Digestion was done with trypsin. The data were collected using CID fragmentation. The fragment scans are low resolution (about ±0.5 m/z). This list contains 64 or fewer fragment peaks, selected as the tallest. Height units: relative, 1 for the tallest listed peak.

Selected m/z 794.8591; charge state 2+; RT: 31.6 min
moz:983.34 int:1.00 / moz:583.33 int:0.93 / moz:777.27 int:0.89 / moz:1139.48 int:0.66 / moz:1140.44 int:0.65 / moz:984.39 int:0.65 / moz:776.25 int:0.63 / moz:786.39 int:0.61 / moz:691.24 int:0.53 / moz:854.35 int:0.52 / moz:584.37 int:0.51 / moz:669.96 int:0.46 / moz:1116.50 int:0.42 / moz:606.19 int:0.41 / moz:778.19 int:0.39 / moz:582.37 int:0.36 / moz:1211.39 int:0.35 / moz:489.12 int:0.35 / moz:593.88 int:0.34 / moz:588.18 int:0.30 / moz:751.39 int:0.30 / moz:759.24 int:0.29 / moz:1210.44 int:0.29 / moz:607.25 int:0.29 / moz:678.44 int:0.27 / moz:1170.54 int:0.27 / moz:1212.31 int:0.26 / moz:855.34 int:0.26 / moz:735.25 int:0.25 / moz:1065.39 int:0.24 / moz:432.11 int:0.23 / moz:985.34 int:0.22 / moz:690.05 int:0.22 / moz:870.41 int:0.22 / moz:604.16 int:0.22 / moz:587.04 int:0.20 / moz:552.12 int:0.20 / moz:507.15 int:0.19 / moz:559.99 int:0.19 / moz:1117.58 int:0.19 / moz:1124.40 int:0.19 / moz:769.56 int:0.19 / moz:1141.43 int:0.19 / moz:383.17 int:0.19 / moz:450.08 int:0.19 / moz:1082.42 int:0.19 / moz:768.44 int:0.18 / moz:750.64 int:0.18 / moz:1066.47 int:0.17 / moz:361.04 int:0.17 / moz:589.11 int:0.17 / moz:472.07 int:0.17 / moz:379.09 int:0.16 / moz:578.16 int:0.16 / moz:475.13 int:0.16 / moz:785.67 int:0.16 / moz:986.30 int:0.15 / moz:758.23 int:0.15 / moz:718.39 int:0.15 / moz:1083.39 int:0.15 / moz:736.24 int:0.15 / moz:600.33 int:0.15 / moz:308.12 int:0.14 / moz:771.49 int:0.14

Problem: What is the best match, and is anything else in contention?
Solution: SYGAAGVEYSEQAEK
Confidence: confident, 99%
Lower-ranked matches: none

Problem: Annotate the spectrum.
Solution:
475.13  y4
604.16  y5
691.24  y6
854.35  y7
983.34  y8
1082.42  y9
1139.48  y10
1210.44  y11
669.96  y13++
751.39  y14++
308.12  b3
379.09  b4
450.08  b5
507.15  b6
606.19  b7
735.25  b8
1065.39  y9-NH3
361.04  b4-H2O
432.11  b5-H2O
489.12  b6-H2O
588.18  b7-H2O
785.67  precursor-H2O++
736.24  b8 isotope
855.34  y7 isotope
984.39  y8 isotope
1066.47  y9-NH3 isotope
1083.39  y9 isotope

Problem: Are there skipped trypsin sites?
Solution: Zero.

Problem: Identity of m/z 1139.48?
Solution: You are looking at y10 at m/z 1139.48, which corresponds to the last 10 residues (GVEYSEQAEK), charge 1+.

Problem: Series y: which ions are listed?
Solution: y4, y5, y6, y7, y8, y9, y10, y11, y13 and y14.

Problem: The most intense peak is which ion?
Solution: That peak, m/z 983.34, is y8: the last 8 residues (EYSEQAEK), charge 1+.